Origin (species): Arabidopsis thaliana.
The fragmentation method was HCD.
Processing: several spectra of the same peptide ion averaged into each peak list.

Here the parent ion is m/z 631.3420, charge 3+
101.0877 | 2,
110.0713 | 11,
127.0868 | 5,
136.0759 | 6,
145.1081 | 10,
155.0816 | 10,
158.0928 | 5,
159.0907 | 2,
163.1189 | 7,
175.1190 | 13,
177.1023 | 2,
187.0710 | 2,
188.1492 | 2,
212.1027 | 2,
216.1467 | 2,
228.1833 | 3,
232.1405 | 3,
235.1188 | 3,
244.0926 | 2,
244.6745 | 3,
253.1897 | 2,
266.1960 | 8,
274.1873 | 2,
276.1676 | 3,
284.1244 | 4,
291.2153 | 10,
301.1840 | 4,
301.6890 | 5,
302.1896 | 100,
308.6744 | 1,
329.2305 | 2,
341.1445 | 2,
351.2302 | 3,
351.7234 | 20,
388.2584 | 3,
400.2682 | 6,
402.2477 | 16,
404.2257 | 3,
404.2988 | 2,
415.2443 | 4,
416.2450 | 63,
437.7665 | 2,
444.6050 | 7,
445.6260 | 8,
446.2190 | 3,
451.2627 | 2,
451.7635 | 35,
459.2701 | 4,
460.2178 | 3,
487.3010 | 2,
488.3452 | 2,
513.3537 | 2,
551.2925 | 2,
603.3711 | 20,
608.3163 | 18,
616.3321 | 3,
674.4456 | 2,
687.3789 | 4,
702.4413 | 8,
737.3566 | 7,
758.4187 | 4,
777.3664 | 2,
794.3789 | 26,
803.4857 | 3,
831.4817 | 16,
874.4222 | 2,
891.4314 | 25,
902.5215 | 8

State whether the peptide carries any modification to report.
Yes, modified as follows: an iTRAQ 4-plex tag on the N-terminus and an iTRAQ 4-plex tag on K2.

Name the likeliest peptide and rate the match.
[iTRAQ4plex]-AK[iTRAQ4plex]DVEAVPGEGFQTR
P(correct): 99%

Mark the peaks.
{"127.0868": "int(PG-CO)", "145.1081": "tag ion", "155.0816": "int(PG)", "158.0928": "y1-NH3", "175.1190": "y1", "187.0710": "int(GE)", "188.1492": "a1", "216.1467": "b1", "244.0926": "int(GEG)", "244.6745": "b2++", "276.1676": "y2", "284.1244": "int(PGE)", "302.1896": "b3++", "341.1445": "int(PGEG)", "351.7234": "b4++", "404.2257": "y3", "416.2450": "b5++", "446.2190": "y8++", "451.7635": "b6++", "487.3010": "int(K[iTRAQ4plex]DV)", "488.3452": "b2", "551.2925": "y4", "603.3711": "b3", "608.3163": "y5", "674.4456": "a4", "702.4413": "b4", "737.3566": "y6", "794.3789": "y7", "803.4857": "a5", "831.4817": "b5", "891.4314": "y8", "902.5215": "b6"}

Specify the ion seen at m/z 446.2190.
The ion y8++ gives the peak at m/z 446.2190; it corresponds to the last 8 residues (PGEGFQTR), charge 2+.